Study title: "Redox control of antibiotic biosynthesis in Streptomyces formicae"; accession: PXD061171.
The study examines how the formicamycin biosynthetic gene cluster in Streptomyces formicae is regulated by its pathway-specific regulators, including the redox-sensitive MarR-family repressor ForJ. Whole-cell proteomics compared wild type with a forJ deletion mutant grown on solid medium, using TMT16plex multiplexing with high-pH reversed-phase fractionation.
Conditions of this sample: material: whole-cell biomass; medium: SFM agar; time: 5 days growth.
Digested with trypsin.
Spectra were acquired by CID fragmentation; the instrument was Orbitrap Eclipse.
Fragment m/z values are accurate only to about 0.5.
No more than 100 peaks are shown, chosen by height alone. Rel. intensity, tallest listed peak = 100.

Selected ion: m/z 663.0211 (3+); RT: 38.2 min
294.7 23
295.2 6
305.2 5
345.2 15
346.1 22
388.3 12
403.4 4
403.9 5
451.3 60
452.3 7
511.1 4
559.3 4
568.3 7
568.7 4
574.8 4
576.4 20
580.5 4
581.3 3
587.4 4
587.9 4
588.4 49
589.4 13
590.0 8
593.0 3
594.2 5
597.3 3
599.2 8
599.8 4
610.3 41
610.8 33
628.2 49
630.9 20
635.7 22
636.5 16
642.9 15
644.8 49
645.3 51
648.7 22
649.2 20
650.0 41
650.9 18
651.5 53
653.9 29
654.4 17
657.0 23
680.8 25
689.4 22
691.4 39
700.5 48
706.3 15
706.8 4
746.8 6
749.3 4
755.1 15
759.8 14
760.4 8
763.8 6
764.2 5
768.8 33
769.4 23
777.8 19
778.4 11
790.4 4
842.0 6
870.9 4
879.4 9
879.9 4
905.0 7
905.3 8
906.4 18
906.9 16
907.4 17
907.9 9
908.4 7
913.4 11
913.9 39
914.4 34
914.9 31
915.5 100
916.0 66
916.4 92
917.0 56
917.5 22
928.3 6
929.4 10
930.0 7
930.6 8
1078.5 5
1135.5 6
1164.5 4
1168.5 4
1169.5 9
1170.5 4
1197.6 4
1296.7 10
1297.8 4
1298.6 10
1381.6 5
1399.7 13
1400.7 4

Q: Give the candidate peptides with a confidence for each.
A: [+304.2071]-RDDVSGSGGYTHK[+304.2071] (prob. 99%)

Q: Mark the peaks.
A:
451.3 → y(1)
588.4 → y(2)
700.5 → b(11)(2+)
650.0 → b(10)(2+)
691.4 → b(3)
768.8 → b(12)(2+)
294.7 → y(2)(2+)
657.0 → parent-H2O(3+)
346.1 → b(3)(2+) or y(7)-H2O(3+)
648.7 → y(10)(2+)
689.4 → y(3)
576.4 → b(2)
706.3 → y(11)(2+)
755.1 → y(12)-H2O(2+)
345.2 → y(3)(2+)
589.4 → y(2) M+1
1399.7 → b(11)
1296.7 → y(10)
1298.6 → b(10)
599.2 → y(9)(2+)
568.3 → b(9)(2+)
452.3 → y(1) M+1
1135.5 → b(9)
763.8 → y(12)(2+)
1078.5 → b(8)
1297.8 → y(10) M+1
1400.7 → b(11) M+1
790.4 → b(4)
1197.6 → y(9)

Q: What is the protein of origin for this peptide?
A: DNA polymerase III subunit alpha (KY5_2042c, A0A291Q5I5), residues 92 to 104 (not unique: other genes encoding it, 1).

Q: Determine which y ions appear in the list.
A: y1, y2, y3, y9, y10, y11 and y12.